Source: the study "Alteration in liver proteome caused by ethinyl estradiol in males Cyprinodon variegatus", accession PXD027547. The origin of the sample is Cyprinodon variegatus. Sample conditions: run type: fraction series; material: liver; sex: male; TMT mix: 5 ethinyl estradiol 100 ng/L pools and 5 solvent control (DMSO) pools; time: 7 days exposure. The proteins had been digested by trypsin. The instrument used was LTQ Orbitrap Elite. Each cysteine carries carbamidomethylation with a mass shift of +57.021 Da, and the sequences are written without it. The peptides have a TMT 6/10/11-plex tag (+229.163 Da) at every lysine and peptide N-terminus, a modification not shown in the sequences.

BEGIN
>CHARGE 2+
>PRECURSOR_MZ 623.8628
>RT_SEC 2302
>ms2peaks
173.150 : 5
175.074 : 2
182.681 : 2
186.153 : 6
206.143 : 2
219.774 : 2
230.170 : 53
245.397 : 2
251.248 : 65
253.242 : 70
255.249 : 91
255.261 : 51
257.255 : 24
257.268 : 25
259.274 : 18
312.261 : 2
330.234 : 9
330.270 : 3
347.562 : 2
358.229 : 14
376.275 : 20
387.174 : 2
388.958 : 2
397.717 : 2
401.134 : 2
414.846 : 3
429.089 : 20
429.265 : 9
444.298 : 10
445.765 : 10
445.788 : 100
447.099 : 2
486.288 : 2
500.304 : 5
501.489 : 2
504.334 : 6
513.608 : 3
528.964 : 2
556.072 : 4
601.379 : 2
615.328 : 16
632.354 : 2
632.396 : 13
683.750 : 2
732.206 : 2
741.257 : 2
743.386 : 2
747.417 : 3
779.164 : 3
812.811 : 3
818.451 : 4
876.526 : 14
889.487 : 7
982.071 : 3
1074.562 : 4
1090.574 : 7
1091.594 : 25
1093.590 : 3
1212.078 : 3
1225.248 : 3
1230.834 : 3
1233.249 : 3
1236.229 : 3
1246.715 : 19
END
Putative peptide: QAADQQK [probable]
Molecular formula: C47[13C]8H93N13[15N]2O17
Calculated monoisotopic mass: 1245.7083 Da
Precursor mass error: +2.2 ppm
Explained intensity: 22%
Bonds covered: 6 of 6
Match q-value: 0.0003
Source protein: Radixin-like (RDX, A0A3Q2DMN7)
Location: 416-422
Precursor neutral mass: 1245.711 Da
Residues whose order the peaks leave open: none
Fragment assignments: 376.275 y1 +K | 504.334 y2 +Q | 632.396 y3 +Q | 747.417 y4 +D | 818.451 y5 +A | 889.487 y6 +A | 358.229 b1 +Q | 429.265 b2 +A | 500.304 b3 +A | 615.328 b4 +D | 743.386 b5 +Q | 330.234 a1 | 1246.715 precursor | 230.170 intact tag